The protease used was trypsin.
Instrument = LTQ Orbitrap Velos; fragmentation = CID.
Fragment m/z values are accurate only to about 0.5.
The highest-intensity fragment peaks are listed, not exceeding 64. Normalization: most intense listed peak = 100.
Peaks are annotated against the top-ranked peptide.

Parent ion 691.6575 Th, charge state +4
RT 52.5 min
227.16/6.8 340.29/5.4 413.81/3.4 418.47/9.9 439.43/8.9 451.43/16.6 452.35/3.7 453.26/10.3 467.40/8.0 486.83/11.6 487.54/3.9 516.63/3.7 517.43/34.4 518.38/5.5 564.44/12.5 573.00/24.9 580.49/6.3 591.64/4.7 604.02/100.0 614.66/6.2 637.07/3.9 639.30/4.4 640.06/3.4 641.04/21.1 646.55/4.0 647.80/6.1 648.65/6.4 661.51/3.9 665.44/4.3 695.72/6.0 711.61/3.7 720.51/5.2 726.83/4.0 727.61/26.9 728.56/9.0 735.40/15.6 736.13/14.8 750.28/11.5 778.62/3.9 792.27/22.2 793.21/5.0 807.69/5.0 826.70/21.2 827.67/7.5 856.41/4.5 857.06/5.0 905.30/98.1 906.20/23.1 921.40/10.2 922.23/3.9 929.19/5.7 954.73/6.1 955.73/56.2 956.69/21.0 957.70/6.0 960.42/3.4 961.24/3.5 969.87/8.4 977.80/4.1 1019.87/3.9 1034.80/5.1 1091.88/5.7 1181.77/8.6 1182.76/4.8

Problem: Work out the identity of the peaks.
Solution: y3 = 720.51, y5^2 = 486.83, y7^2 = 573.00, y9^3 = 453.26, y10^2 = 735.40, y11^2 = 792.27, y13^2 = 905.30, y13^3 = 604.02, y14^2 = 969.87, b2 = 517.43, b3 = 614.66, b4 = 727.61, b5 = 826.70, b6 = 955.73, b8 = 1181.77, y5-18 = 954.73, b7-18 = 1034.80, b1 or y4^2 = 418.47, b2+i = 518.38, b4+i = 728.56, b5+i = 827.67, b6+i = 956.69, b8+i = 1182.76

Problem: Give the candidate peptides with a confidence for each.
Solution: {"[iTRAQ8plex]-IVPIVEPEILPDGDHDLK[iTRAQ8plex]R": "strong"}

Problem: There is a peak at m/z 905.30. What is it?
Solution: It is y13^2 at m/z 905.30: the last 13 residues (PEILPDGDHDLKR), charge 2+.

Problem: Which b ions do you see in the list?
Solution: b2, b3, b4, b5, b6 and b8.